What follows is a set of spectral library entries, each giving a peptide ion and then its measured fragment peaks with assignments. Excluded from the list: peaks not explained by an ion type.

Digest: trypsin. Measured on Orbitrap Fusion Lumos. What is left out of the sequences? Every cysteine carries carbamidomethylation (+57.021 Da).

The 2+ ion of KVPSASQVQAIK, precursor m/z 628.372
101.107, 1 = a1
129.102, 43 = y1-18
130.085, 1 = y1-17
147.113, 4 = y1
157.097, 3 = int(PS-28)
167.081, 1 = int(PS-18)
185.092, 4 = int(PS)
200.174, 1 = a2
210.160, 2 = b2-18
211.143, 1 = b2-17
228.170, 6 = b2
238.117, 2 = int(PSA-18)
256.128, 2 = int(PSA)
260.196, 1 = y2
331.233, 2 = y3
459.293, 3 = y4
471.219, 2 = int(PSASQ)
505.785, 2 = y10-18^2+
558.361, 3 = y5
570.283, 3 = int(PSASQV)
686.420, 2 = y6
773.448, 7 = y7
844.488, 10 = y8
931.517, 17 = y9
996.547, 1 = b10
1028.571, 100 = y10
1127.632, 4 = y11
Estimated confidence: almost certain

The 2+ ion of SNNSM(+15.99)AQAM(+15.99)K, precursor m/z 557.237
129.102, 50 = y1-18
130.086, 18 = y1-17
147.112, 34 = y1
174.087, 16 = a2
184.071, 12 = b2-18
185.055, 30 = b2-17
202.082, 100 = b2
294.148, 40 = y2
299.098, 28 = b3-17
301.187, 16 = y3-64
316.127, 15 = b3
365.185, 65 = y3
429.247, 14 = y4-64
447.696, 10 = y8-18^2+
448.189, 13 = y8-17^2+
476.214, 23 = y4-17
493.245, 29 = y4
500.284, 20 = y5-64
564.285, 72 = y5
647.317, 28 = y6-64
711.316, 27 = y6
734.352, 58 = y7-64
798.339, 30 = y7
848.388, 41 = y8-64
895.372, 18 = y8-17
912.386, 37 = y8
Estimated confidence: almost certain

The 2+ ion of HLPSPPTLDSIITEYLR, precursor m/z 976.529
110.071, 23 = imm. H
136.074, 2 = imm. Y
157.097, 3 = int(PS-28)
167.081, 4 = int(PS-18)
175.119, 4 = y1
185.091, 2 = int(PS)
223.155, 66 = a2
251.150, 67 = b2
417.224, 3 = b4-18
435.232, 3 = b4
451.263, 4 = y3
524.270, 7 = int(PPTLD)
681.357, 3 = y5
750.410, 4 = y13-18^2+
794.437, 5 = y6
851.453, 2 = y15^2+
994.551, 28 = y8
1109.581, 10 = y9
1222.653, 4 = y10
1323.704, 6 = y11
1420.765, 27 = y12
1517.817, 100 = y13
1604.823, 2 = y14
1701.898, 70 = y15
Estimated confidence: almost certain